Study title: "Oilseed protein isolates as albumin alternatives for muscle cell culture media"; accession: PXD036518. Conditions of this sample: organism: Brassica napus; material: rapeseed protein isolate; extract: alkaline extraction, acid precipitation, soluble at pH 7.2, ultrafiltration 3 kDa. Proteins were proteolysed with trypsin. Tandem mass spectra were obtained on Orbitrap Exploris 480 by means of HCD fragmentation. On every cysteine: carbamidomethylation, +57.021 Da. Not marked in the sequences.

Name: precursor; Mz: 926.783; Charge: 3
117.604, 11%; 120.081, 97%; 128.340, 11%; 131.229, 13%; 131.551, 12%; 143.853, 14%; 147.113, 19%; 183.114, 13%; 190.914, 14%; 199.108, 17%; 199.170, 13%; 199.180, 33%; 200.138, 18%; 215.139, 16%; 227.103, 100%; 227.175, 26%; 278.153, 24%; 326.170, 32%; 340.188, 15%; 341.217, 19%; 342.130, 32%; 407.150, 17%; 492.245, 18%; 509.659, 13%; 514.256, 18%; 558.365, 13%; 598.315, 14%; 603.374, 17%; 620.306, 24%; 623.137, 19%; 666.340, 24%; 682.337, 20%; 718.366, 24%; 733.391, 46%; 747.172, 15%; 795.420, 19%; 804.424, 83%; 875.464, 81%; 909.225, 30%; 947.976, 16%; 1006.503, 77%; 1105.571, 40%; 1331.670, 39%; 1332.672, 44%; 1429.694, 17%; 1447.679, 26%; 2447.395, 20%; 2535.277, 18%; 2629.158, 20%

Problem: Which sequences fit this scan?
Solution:
  ILNDPELMTAFSDPEVMAALQDVMK: secure, 99%

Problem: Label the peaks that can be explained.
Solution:
147.113 → y1
278.153 → y2
492.245 → y4
620.306 → y5
733.391 → y6
804.424 → y7
875.464 → y8
1006.503 → y9
1105.571 → y10
1331.670 → y12
666.340 → y12^2
227.175 → b2
341.217 → b3
682.337 → b6
795.420 → b7
1447.679 → b13
199.180 → a2
199.108 → internal PE-28
227.103 → internal PE
326.170 → internal PEV
340.188 → internal PEL
342.130 → internal DPE
120.081 → imm(F)
1332.672 → y12+i